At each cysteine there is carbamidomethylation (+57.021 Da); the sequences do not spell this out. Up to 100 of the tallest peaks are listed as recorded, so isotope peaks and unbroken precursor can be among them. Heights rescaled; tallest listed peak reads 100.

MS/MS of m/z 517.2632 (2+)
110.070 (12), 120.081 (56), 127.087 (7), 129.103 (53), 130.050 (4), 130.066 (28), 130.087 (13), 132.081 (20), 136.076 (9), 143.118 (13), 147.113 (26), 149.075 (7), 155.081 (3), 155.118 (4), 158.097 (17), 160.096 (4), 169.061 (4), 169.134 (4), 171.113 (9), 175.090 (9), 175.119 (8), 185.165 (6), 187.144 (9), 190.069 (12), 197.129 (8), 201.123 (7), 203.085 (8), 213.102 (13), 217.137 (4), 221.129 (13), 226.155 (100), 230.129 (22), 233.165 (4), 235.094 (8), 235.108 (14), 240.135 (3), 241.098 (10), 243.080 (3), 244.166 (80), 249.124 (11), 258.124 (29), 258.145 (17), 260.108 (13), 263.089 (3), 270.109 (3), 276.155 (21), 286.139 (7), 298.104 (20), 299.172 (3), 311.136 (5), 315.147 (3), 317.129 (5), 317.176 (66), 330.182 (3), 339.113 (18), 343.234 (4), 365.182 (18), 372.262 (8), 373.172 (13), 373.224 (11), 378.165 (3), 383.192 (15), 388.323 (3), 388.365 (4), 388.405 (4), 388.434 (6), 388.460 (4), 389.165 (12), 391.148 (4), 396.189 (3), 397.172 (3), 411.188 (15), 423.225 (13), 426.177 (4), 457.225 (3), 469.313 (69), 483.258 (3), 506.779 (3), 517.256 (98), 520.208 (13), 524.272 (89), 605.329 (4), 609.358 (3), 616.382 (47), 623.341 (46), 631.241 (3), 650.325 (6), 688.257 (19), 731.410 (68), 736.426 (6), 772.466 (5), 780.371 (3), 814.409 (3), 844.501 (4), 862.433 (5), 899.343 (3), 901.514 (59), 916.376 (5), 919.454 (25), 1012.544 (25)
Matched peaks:
  147.113 y1
  276.155 y2
  423.225 y3
  524.272 y4
  623.341 y5
  736.426 y6
  169.061 b2
  298.104 b3
  411.188 b4
  129.103 y1-18
  130.087 y1-17
  258.145 y2-18
  605.329 y5-18
  270.109 a3
  383.192 a4
  378.165 TFE internal
  120.081 imm. F
Top candidate: [-17.0265]-QGELVTFEK (very high)
Modified residues: cyclisation to pyroglutamate on the N-terminus; Elemental formula: C47H72N10O16; Calculated mass: 1032.5128 Da; Precursor mass error: -0.9 ppm; Backbone bonds with an ion: 7 of 8; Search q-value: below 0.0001; Protein: Uncharacterized protein (FUT82_10905, A0A0B7GVF9); Precursor neutral mass: 1032.512 Da
Apparently also in the isolation window: WAMMQGIDFPKPK (3+, m/z 516.93): y2 244.166, b2 258.124, y3 372.262, b3 389.165, y4 469.313, b4 520.208, y5 616.382, y6 731.410, y8 901.514

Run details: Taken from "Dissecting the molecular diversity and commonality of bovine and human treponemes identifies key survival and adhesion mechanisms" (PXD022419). The sample: organism: Treponema phagedenis; material: cell pellet. For digestion, trypsin was used. Instrument | Q Exactive.